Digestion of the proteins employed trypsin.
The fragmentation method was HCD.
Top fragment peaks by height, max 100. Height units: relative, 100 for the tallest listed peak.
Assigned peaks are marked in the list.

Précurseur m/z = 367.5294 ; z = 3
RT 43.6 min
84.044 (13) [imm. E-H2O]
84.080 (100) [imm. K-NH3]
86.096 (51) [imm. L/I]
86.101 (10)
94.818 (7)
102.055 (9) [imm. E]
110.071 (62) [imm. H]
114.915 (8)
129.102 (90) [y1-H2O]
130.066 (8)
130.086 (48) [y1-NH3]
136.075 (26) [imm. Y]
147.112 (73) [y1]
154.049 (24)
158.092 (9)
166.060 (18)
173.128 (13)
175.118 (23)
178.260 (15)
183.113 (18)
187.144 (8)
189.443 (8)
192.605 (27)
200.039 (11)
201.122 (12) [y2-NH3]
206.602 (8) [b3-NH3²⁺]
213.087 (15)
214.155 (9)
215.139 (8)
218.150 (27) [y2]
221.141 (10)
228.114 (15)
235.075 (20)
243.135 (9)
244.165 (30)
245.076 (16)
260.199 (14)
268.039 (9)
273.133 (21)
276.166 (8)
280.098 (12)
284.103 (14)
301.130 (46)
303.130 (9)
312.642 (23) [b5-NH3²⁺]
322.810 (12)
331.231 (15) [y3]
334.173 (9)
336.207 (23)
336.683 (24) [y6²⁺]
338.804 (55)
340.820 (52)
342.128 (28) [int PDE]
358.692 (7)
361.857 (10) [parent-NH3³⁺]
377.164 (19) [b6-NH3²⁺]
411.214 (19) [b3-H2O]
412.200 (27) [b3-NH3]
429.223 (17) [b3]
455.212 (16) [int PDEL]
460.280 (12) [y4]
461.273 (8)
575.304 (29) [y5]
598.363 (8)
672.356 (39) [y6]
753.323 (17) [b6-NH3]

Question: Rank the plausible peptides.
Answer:
1. KYHPDELAK 0.99

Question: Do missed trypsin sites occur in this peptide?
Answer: 1, namely after K1.

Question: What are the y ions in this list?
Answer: y1, y2, y3, y4, y5 and y6.

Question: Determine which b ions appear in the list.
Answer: b3.

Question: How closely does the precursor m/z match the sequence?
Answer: m/z calculated: 367.5293. Resulting error: +0.1 ppm.